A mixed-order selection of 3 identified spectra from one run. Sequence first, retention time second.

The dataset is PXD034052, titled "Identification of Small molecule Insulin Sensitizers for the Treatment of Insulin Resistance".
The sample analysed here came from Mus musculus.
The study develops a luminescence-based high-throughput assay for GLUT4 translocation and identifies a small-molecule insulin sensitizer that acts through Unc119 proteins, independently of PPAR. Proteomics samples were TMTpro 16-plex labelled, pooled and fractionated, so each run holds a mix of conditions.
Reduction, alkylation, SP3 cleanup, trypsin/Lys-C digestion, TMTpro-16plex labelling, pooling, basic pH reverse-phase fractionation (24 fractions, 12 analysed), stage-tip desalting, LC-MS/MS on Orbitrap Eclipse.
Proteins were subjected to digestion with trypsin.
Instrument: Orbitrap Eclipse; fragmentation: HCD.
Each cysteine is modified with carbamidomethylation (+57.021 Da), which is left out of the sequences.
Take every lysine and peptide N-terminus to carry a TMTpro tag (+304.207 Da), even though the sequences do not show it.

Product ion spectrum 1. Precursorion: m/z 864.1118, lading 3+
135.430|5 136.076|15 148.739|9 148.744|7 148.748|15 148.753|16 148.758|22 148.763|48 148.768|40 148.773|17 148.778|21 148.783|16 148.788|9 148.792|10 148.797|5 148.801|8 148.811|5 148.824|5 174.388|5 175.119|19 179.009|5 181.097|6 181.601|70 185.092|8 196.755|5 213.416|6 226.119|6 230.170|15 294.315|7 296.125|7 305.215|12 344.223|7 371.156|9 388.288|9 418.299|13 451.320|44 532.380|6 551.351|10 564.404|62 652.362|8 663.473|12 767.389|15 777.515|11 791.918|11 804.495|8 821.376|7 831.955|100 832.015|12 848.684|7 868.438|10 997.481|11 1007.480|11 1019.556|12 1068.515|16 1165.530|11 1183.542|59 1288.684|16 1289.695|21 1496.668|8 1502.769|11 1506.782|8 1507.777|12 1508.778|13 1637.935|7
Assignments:
imm. Y: 136.076
tag ion: 305.215
int ADPS: 371.156
y1: 451.320
y2: 564.404
b3: 652.362
y3: 663.473
b4: 767.389
y4: 777.515
b5: 868.438
b6: 997.481
b7: 1068.515
b8-H2O: 1165.530
b8: 1183.542
b11: 1496.668
Possible identities:
1. PSYDTEADPSEGLM[Oxidation]NVLK: almost certain, 99%
Recorded at 57.6 min

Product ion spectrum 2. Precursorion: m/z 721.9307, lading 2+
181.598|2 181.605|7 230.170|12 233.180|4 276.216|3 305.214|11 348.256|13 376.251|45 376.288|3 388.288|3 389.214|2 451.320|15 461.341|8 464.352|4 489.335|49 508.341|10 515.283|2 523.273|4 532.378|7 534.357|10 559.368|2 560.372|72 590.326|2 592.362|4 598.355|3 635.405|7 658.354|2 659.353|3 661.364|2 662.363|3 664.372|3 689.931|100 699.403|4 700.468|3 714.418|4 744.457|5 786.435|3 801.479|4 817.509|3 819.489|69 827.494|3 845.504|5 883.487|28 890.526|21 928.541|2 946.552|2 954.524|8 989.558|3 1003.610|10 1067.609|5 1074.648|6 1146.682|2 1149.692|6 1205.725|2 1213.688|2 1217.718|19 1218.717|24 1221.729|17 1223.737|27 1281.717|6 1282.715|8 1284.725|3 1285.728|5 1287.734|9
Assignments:
tag ion: 305.214
a1: 348.256
b1: 376.251
y1: 451.320
a2: 461.341
b2: 489.335
a3: 532.378
y2-CH4SO: 534.357
b3: 560.372
y2: 598.355
y3-CH4SO: 635.405
parent-CH4SO 2+: 689.931
y3: 699.403
b5: 744.457
y4: 786.435
a6: 817.509
y5-CH4SO: 819.489
b6-H2O: 827.494
b6: 845.504
y5: 883.487
y6-CH4SO: 890.526
b7-CH4SO: 928.541
y6: 954.524
y7-CH4SO: 1003.610
y7: 1067.609
Possible identities:
1. ALAPSTM[Oxidation]K: almost certain, 99%
Recorded at 12.2 min

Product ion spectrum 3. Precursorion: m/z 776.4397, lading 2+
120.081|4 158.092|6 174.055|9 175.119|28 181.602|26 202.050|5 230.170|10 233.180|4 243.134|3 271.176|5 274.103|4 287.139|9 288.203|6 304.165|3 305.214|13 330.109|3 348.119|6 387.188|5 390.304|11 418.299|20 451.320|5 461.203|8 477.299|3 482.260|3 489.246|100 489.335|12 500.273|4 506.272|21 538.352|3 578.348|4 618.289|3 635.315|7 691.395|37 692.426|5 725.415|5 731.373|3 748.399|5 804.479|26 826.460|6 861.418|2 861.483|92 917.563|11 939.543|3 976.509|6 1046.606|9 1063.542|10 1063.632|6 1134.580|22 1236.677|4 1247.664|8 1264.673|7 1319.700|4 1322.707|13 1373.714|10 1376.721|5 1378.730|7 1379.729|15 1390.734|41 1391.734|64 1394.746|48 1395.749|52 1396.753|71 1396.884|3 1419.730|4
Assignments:
y1-NH3: 158.092
y1: 175.119
int LE: 243.134
y2-NH3: 271.176
int ASD: 274.103
y2: 288.203
tag ion: 305.214
int EW[Dioxidation]-H2O: 330.109
int EW[Dioxidation]: 348.119
int ASDL: 387.188
a1: 390.304
b1: 418.299
int LEW[Dioxidation]: 461.203
y3-NH3: 489.246
b2: 489.335
y3: 506.272
y4-NH3: 618.289
y4: 635.315
b4: 691.395
y5-NH3: 731.373
y5: 748.399
b5: 804.479
y6: 861.483
b6: 917.563
y7: 976.509
b7: 1046.606
y8: 1063.542
y9: 1134.580
a8: 1236.677
b8: 1264.673
Possible identities:
1. LASDLLEW[Dioxidation]IR: highly likely, 90%
Recorded at 86.5 min